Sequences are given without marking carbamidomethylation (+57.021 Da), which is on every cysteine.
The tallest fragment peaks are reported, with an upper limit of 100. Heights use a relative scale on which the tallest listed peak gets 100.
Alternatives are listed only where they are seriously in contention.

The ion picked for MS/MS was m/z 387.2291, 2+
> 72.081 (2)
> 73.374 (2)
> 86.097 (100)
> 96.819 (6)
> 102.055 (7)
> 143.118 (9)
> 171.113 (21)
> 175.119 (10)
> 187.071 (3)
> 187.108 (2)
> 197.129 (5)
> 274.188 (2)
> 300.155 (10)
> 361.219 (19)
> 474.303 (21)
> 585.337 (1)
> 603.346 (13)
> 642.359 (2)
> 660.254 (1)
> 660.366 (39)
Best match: LGEISVR (secure)
Molecular formula: C33H60N10O11 | Monoisotopic mass: 772.4443 Da | Precursor error: -0.8 ppm | Share of listed intensity explained: 95% | Measured neutral mass: 772.444 Da
Ion assignments: [(72.081, "immonium V"), (86.097, "immonium L/I"), (102.055, "immonium E"), (143.118, "a2"), (171.113, "b2"), (175.119, "y1"), (187.071, "int(GE)"), (187.108, "int(SV)"), (274.188, "y2"), (300.155, "b3"), (361.219, "y3"), (474.303, "y4"), (585.337, "y5-H2O"), (603.346, "y5"), (642.359, "y6-H2O"), (660.366, "y6")]

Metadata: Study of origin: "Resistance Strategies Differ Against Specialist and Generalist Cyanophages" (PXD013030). Proteins were proteolysed with trypsin. The peptide ions were fragmented by HCD; the mass spectrometer was Q Exactive.